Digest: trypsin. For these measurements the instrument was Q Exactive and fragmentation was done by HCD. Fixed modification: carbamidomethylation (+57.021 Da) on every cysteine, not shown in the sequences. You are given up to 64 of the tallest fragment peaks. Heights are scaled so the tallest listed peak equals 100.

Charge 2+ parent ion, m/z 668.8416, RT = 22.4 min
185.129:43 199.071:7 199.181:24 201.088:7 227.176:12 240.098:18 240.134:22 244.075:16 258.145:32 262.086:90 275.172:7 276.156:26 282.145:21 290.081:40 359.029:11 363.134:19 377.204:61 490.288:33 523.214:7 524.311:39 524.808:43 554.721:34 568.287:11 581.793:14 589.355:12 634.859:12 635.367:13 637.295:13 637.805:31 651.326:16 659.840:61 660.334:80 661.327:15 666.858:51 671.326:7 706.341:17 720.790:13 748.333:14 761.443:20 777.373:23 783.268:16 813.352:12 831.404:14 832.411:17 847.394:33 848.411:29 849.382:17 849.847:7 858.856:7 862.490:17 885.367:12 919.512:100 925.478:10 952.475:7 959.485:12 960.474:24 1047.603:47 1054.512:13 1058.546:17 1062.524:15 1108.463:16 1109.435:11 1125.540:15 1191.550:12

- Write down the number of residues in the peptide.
  Residue count: 12.

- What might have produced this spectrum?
    CEKGTTAVLTEK (prob. 99%)

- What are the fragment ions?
  y2-18 = 258.15, a2 = 262.09, y2 = 276.16, b2 = 290.08, y3 = 377.20, y4 = 490.29, y10^2 = 524.31, y10^2 isotope = 524.81, y5 = 589.36, parent-18^2 = 659.84, parent-17^2 = 660.33, b7 = 748.33, y7 = 761.44, b8 = 847.39, y8 = 862.49, y9 = 919.51, b9 = 960.47, y10 = 1047.60

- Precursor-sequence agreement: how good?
  Calculated m/z: 668.8425; error: -1.3 ppm.

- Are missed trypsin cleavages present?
  The peptide has 1, after K3.